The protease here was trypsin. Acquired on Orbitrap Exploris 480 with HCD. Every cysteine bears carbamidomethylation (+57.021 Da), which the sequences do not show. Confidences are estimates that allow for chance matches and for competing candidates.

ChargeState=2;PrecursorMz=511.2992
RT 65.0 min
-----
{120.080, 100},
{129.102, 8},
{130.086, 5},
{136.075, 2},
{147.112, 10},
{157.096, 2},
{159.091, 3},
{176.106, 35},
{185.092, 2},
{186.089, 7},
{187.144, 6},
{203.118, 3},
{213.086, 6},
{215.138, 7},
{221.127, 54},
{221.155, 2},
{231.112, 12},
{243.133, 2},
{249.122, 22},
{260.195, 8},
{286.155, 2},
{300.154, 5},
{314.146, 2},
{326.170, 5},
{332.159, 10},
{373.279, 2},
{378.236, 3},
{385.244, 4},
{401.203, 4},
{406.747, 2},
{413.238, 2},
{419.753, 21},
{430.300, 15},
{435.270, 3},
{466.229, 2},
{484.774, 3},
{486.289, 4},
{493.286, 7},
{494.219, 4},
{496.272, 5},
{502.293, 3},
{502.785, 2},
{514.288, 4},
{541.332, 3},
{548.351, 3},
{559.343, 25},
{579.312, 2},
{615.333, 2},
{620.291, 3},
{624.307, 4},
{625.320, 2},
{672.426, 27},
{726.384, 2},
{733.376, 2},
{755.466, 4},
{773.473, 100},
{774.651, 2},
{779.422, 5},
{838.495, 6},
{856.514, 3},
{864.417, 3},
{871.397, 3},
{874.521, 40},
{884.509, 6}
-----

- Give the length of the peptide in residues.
  9 amino acid residues.

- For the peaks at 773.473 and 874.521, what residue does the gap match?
  The step is 101.048; threonine (T) has residue mass 101.048 and matches it.

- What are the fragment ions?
  * 147.112 = y1 +K
* 260.195 = y2 +L
* 373.279 = y3 +L
* 430.300 = y4 +G
* 559.343 = y5 +E
* 672.426 = y6 +L
* 773.473 = y7 +T
* 874.521 = y8 +T
* 249.122 = b2 +FT
* 129.102 = y1-H2O
* 130.086 = y1-NH3
* 541.332 = y5-H2O
* 755.466 = y7-H2O
* 378.236 = y7-H2O(2+)
* 856.514 = y8-H2O
* 231.112 = b2-H2O
* 332.159 = b3-H2O
* 221.127 = a2
* 502.293 = precursor-H2O(2+)
* 502.785 = precursor-NH3(2+)
* 187.144 = TL-CO internal
* 215.138 = TL internal
* 243.133 = LE internal
* 300.154 = LEG internal
* 401.203 = TLEG internal
* 413.238 = LEGL internal
* 120.080 = Imm-F

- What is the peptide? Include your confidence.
  FTTLEGLLK
Estimated confidence: 99%

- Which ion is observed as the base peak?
  At m/z 120.080: Imm-F, corresponding to the immonium ion of phenylalanine.

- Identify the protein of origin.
  Zinc finger protein ZPR1 (ZPR1, O75312), residues 351 to 359.

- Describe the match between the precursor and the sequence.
  The error is -1.7 ppm, given a calculated m/z of 511.3001.